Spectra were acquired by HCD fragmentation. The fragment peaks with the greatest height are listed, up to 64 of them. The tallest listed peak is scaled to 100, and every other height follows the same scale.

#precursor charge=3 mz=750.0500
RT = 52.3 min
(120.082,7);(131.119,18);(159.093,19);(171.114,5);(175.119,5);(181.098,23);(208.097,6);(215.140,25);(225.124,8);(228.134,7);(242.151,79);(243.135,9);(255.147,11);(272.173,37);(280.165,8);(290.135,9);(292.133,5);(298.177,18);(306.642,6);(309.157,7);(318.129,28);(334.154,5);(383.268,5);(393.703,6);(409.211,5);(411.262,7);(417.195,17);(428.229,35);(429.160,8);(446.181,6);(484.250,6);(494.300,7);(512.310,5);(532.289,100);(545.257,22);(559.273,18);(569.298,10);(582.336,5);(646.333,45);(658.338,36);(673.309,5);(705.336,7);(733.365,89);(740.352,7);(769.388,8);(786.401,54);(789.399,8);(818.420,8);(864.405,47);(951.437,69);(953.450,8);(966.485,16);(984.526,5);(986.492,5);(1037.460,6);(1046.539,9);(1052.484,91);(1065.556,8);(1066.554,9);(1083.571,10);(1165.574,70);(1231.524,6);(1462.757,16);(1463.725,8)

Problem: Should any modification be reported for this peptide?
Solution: No modification to report.

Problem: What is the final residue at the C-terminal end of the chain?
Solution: Arginine, written R.

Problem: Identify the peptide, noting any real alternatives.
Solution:
1) LQWMVQPTVITSMSNPYPR, 99%

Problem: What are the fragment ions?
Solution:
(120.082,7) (unassigned);(131.119,18) (unassigned);(159.093,19) (imm. W);(171.114,5) (unassigned);(175.119,5) (y1);(181.098,23) (unassigned);(208.097,6) (unassigned);(215.140,25) (int(IT));(225.124,8) (b2-NH3);(228.134,7) (int(VQ));(242.151,79) (b2);(243.135,9) (unassigned);(255.147,11) (y2-NH3);(272.173,37) (y2);(280.165,8) (int(PTV-H2O));(290.135,9) (int(WM-CO));(292.133,5) (unassigned);(298.177,18) (int(PTV));(306.642,6) (unassigned);(309.157,7) (unassigned);(318.129,28) (int(WM));(334.154,5) (unassigned);(383.268,5) (unassigned);(393.703,6) (unassigned);(409.211,5) (unassigned);(411.262,7) (int(PTVI));(417.195,17) (int(WMV));(428.229,35) (b3);(429.160,8) (unassigned);(446.181,6) (unassigned);(484.250,6) (unassigned);(494.300,7) (unassigned);(512.310,5) (int(PTVIT));(532.289,100) (y4);(545.257,22) (int(QWMV));(559.273,18) (b4);(569.298,10) (unassigned);(582.336,5) (unassigned);(646.333,45) (y5);(658.338,36) (b5);(673.309,5) (unassigned);(705.336,7) (unassigned);(733.365,89) (y6);(740.352,7) (unassigned);(769.388,8) (unassigned);(786.401,54) (b6);(789.399,8) (unassigned);(818.420,8) (unassigned);(864.405,47) (y7);(951.437,69) (y8);(953.450,8) (unassigned);(966.485,16) (b8-H2O);(984.526,5) (unassigned);(986.492,5) (unassigned);(1037.460,6) (unassigned);(1046.539,9) (unassigned);(1052.484,91) (y9);(1065.556,8) (b9-H2O);(1066.554,9) (b9-NH3);(1083.571,10) (b9);(1165.574,70) (y10);(1231.524,6) (unassigned);(1462.757,16) (y13);(1463.725,8) (unassigned)

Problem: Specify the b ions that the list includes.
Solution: b2, b3, b4, b5, b6 and b9.

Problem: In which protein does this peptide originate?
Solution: Fos-related antigen 2 (FOSL2, P15408), residues 60 to 78.